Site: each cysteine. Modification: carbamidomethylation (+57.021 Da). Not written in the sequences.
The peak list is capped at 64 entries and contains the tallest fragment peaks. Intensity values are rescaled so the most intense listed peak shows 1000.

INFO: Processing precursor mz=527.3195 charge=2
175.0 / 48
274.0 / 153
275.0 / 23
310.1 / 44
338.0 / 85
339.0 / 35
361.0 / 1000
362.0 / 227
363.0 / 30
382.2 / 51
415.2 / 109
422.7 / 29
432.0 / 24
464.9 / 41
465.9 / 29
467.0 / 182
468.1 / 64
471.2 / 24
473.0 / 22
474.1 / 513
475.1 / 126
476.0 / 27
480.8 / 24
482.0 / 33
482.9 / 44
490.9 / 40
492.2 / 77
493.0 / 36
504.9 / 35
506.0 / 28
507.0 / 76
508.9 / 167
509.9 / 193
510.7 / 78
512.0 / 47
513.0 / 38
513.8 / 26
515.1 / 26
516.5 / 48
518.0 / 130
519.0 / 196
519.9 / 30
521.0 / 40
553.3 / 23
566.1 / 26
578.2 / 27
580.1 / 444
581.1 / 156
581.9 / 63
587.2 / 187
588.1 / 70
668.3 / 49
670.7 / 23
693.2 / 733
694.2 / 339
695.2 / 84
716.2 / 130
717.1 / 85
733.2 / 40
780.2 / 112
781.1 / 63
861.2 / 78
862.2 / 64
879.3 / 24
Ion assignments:
175.0: y1 +R
274.0: y2 +V
361.0: y3 +S
474.1: y4 +L
587.2: y5 +L
716.2: y6 +E
415.2: y7(2+) +I
338.0: b3 +(pyro)-QLI
467.0: b4 +E
580.1: b5 +L
693.2: b6 +L
780.2: b7 +S
879.3: b8 +V
861.2: b8-H2O
518.0: precursor-H2O(2+)
362.0: y3 M+1
468.1: b4 M+1
475.1: y4 M+1
581.1: b5 M+1
588.1: y5 M+1
694.2: b6 M+1
781.1: b7 M+1
Assignment: (pyro)-QLIELLSVR [confident]
Modified residues: cyclisation to pyroglutamate on the N-terminus
Molecular formula: C48H84N12O14
Calculated mass: 1052.6230 Da
Explained intensity: 70%
Precursor neutral mass: 1052.624 Da
Order not fixed by the main ion series: Q1-L2

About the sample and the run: Digestion: trypsin. The experiment used CID for fragmentation. Expect fragment mass errors of up to 0.5 m/z.